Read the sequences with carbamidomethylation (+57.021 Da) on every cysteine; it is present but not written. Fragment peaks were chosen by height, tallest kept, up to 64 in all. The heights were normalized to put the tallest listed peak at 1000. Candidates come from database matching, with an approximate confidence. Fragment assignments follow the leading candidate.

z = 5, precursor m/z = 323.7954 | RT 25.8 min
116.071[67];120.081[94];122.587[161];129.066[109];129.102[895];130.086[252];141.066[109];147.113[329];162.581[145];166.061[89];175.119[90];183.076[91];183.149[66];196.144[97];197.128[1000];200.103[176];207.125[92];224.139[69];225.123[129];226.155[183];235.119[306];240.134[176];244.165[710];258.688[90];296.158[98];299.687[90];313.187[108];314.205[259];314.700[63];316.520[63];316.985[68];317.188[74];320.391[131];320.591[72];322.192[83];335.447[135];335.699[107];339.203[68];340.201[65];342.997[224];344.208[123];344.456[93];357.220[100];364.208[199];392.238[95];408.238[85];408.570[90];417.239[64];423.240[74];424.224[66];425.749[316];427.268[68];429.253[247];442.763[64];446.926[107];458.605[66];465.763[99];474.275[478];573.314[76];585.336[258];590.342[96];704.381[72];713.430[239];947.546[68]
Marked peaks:
147.113: y1
244.165: y2
122.587: y2++
585.336: y5
713.430: y6
357.220: y6++
425.749: y7++
947.546: y8
474.275: y8++
316.520: y8+++
392.238: y10+++
458.605: y12+++
313.187: b3
344.208: b9+++
129.102: y1-H2O
130.086: y1-NH3
226.155: y2-H2O
340.201: y3-H2O
417.239: y7-NH3++
465.763: y8-NH3++
224.139: b2-H2O
225.123: b2-NH3
296.158: b3-NH3
424.224: b4-NH3
442.763: b8-H2O++
320.391: p-NH3^5
427.268: AQKV internal
590.342: PHKLN internal
704.381: PHKLNN internal
320.591: p-NH3^5 M+1
Proposed peptide: QLAQKVPHKLNNPK
Chance of being right: 99%
Molecular formula: C72H123N23O19 | Monoisotopic mass: 1613.9366 Da | Error: +2.5 ppm | Explained intensity: 53% | Bond coverage: 9 of 13 | Taxon: Homo sapiens | Measured neutral mass: 1613.941 Da | Residues whose order the peaks leave open: Q1-L2, K5-V6, L10-N12

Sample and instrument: Sample species: Homo sapiens. Experimental condition: strain: HEK293T; material: cells. The digesting enzyme was trypsin. The peptide ions were fragmented by HCD.